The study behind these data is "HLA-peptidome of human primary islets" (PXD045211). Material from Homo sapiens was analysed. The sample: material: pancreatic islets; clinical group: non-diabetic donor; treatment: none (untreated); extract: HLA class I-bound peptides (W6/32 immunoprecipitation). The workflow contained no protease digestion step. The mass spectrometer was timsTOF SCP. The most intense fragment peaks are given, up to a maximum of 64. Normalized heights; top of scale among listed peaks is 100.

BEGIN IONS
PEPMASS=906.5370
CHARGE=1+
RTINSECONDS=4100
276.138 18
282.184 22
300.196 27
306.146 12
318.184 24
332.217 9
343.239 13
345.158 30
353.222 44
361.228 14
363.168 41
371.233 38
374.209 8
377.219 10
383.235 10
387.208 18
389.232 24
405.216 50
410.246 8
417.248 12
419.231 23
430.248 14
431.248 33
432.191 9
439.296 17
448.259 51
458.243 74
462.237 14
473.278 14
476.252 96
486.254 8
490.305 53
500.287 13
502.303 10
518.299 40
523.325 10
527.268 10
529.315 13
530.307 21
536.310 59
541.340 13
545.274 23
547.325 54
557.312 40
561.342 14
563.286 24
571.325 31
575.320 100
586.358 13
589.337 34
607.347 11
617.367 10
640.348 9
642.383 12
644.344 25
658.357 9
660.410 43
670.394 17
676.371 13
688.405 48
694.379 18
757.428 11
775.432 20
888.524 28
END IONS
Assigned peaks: 332.217 y3 +LSI | 536.310 y5 +FG | 607.347 y6 +A | 694.379 y7 +S | 300.196 b3 +IVS | 371.233 b4 +A | 518.299 b5 +F | 575.320 b6 +G | 688.405 b7 +L | 775.432 b8 +S | 589.337 y6-H2O | 676.371 y7-H2O | 353.222 b4-H2O | 500.287 b5-H2O | 557.312 b6-H2O | 670.394 b7-H2O | 757.428 b8-H2O | 343.239 a4 | 490.305 a5 | 547.325 a6 | 660.410 a7 | 888.524 p-H2O | 276.138 AFG internal | 306.146 SAF internal | 318.184 FGL internal | 363.168 SAFG internal | 405.216 VSAF internal
Sequence: IVSAFGLSI (confidence 95%)
PTMs: none
Monoisotopic mass: 905.5222 Da
Bond coverage: 7 of 8
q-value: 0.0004
Organism: Homo sapiens
Observed mass: 905.530 Da
Residues whose order the peaks leave open: I1-V2